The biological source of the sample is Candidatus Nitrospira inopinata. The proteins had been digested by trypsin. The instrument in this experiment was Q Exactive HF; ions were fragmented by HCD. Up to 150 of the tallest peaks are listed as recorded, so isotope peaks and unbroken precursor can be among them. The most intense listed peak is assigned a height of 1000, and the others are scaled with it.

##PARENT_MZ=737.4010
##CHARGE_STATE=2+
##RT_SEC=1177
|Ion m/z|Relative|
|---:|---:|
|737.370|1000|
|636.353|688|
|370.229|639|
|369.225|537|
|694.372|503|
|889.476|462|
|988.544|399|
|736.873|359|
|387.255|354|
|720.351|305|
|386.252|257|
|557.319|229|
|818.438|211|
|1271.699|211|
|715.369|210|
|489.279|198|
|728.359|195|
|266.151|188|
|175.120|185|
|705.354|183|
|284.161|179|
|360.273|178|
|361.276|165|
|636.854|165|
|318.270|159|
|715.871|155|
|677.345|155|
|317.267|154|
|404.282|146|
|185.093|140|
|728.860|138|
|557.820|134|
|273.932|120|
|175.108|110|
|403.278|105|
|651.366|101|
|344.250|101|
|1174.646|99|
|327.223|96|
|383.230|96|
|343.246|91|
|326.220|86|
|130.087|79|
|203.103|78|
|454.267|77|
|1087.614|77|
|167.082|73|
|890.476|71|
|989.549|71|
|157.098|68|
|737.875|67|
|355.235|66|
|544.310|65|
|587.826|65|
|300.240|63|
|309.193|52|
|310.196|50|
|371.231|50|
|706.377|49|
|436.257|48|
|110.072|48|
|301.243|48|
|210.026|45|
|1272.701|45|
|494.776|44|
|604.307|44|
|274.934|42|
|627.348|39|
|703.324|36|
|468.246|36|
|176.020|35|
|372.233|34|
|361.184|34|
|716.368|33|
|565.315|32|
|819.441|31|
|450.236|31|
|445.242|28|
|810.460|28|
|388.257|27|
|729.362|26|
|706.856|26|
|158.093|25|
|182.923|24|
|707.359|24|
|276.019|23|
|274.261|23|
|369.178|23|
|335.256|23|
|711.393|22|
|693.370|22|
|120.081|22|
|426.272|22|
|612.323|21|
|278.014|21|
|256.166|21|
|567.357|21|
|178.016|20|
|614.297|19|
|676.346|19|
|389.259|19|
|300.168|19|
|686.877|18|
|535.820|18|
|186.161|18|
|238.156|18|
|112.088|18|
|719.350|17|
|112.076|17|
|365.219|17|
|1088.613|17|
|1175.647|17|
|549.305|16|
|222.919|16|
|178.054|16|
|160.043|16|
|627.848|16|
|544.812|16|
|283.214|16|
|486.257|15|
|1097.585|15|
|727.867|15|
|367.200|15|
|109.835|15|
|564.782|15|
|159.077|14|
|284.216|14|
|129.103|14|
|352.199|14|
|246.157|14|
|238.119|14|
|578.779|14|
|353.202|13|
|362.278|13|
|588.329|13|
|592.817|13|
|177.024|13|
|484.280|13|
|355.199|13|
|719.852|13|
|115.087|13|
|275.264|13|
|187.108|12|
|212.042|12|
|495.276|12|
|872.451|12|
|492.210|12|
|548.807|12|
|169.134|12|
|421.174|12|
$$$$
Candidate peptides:
- TTPSVVAITDKGER (near certain, 99%)
Elemental formula: C62H108N18O23; Mass error: +2.7 ppm; Measured neutral mass: 1472.787 Da
Peaks accounted for: 112.088 (Imm-R-NH3), 158.093 (y1-NH3), 175.108 (a2), 175.120 (y1), 185.093 (b2-H2O), 203.103 (b2), 266.151 (int PSV-H2O), 284.161 (int PSV), 361.184 (y3), 369.178 (b4-H2O), 383.230 (int PSVV), 445.242 (y8^2), 454.267 (int PSVVA), 468.246 (b5-H2O), 486.257 (b5), 489.279 (y4), 494.776 (y9^2), 495.276 (y9^2 M+1), 544.310 (y10^2), 544.812 (y10^2 M+1), 587.826 (y11^2), 588.329 (y11^2 M+1), 604.307 (y5), 627.348 (y12-H2O^2), 627.848 (y12-H2O^2 M+1), 636.353 (y12^2), 636.854 (y12^2 M+1), 686.877 (y13^2), 705.354 (y6), 818.438 (y7), 819.441 (y7 M+1), 872.451 (y8-NH3), 889.476 (y8), 890.476 (y8 M+1), 988.544 (y9), 989.549 (y9 M+1), 1087.614 (y10), 1088.613 (y10 M+1), 1174.646 (y11), 1175.647 (y11 M+1), 1271.699 (y12), 1272.701 (y12 M+1)